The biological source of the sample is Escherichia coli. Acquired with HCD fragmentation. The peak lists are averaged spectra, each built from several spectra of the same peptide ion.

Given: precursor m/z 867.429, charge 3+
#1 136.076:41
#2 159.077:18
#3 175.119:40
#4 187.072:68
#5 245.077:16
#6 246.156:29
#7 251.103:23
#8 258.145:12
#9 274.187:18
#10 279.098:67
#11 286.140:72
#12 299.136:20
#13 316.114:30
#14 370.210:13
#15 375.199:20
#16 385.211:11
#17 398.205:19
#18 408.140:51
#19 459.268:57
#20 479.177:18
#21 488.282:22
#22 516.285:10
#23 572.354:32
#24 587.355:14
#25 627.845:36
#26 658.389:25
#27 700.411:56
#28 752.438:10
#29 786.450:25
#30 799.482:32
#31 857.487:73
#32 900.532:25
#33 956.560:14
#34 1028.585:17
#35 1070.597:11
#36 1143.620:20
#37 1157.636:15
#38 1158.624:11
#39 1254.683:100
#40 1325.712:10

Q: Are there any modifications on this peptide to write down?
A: Yes. To be listed: carbamidomethylation on C8 and carbamidomethylation on D11.

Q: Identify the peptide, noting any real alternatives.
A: GEVVNAAC[Carbamidomethyl]AVD[Carbamidomethyl]AGSVDQTVQLGQVR (95%)

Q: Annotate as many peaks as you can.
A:
159.077: a2
175.119: y1
187.072: b2
258.145: a3
274.187: y2
286.140: b3
385.211: b4
459.268: y4
572.354: y5
700.411: y6
799.482: y7
900.532: y8
1028.585: y9
1143.620: y10

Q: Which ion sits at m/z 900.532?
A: The peak at m/z 900.532 is y8: the last 8 residues (TVQLGQVR), charge 1+.

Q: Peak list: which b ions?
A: b2, b3 and b4.

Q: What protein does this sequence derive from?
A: Type-1 fimbrial protein, A chain (fimA, P04128), residues 37 to 61.

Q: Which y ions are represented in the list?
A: y1, y2, y4, y5, y6, y7, y8, y9 and y10.